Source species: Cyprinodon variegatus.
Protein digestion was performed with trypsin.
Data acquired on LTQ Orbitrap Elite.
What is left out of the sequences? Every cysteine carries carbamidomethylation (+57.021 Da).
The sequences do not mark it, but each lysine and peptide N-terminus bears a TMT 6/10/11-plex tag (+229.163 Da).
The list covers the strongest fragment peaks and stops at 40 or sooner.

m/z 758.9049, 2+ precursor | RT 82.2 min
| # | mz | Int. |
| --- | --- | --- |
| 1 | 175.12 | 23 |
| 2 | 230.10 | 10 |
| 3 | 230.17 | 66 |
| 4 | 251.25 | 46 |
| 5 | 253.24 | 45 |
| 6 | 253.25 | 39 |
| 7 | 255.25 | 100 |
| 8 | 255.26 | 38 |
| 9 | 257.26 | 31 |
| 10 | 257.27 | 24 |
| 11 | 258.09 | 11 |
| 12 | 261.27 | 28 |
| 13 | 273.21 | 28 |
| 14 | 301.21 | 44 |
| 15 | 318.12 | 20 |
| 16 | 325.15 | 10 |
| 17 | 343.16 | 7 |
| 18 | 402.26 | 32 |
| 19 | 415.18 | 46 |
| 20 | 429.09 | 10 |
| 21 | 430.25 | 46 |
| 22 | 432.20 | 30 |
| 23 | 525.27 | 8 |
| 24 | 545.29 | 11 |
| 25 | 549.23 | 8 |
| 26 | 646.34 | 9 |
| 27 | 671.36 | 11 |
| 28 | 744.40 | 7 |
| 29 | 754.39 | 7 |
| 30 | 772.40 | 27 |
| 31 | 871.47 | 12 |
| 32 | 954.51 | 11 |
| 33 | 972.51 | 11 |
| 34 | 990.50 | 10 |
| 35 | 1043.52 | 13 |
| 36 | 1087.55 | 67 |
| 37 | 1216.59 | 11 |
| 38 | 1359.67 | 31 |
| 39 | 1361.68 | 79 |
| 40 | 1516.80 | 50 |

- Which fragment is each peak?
  175.12 y1, 230.10 internal PC-CO, 230.17 whole tag, 258.09 internal PC, 273.21 a1, 301.21 b1, 318.12 y2-NH3, 343.16 internal PGST, 402.26 a2, 415.18 y3-NH3, 430.25 b2, 432.20 y3, 545.29 y4, 646.34 y5, 671.36 b5, 754.39 b6-H2O, 772.40 b6, 871.47 b7, 954.51 b8-H2O, 972.51 b8, 990.50 y9, 1087.55 y10, 1216.59 y11, 1516.80 precursor

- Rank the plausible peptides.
  AEPGSTVTLPCR
Estimated probability: 0.90
Alternatives: nothing close

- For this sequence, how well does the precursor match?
  That is an error of +2.3 ppm, since the calculated m/z is 758.9032.

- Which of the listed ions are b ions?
  b1, b2, b5, b6, b7 and b8.

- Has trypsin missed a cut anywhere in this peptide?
  No.

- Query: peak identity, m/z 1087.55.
  The peak at m/z 1087.55 is y10: the last 10 residues (PGSTVTLPCR), charge 1+.